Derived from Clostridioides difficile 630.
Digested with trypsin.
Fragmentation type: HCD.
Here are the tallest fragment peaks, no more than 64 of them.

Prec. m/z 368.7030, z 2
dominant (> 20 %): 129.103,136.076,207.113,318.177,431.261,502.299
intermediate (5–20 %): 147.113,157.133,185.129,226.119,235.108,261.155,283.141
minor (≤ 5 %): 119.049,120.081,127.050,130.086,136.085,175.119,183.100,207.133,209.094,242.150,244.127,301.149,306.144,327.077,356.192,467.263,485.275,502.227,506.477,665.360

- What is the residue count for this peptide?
  Its length is 7 residues.

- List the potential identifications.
  AYALGNK (99%)

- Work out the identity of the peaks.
  129.103 y1-H2O | 130.086 y1-NH3 | 136.076 Y immonium | 147.113 y1 | 157.133 AL-CO internal | 185.129 AL internal | 207.113 a2 | 235.108 b2 | 242.150 ALG internal | 244.127 y2-NH3 | 261.155 y2 | 301.149 y3-NH3 | 306.144 b3 | 318.177 y3 | 356.192 ALGN internal | 431.261 y4 | 485.275 y5-NH3 | 502.299 y5 | 665.360 y6

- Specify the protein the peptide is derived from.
  Stage V sporulation protein B (spoVB, Q180Z7), residues 315 to 321.

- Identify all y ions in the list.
  y1, y2, y3, y4, y5 and y6.

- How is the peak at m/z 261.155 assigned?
  You are looking at y2 at m/z 261.155, which corresponds to the last 2 residues (NK), charge 1+.

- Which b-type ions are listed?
  b2 and b3.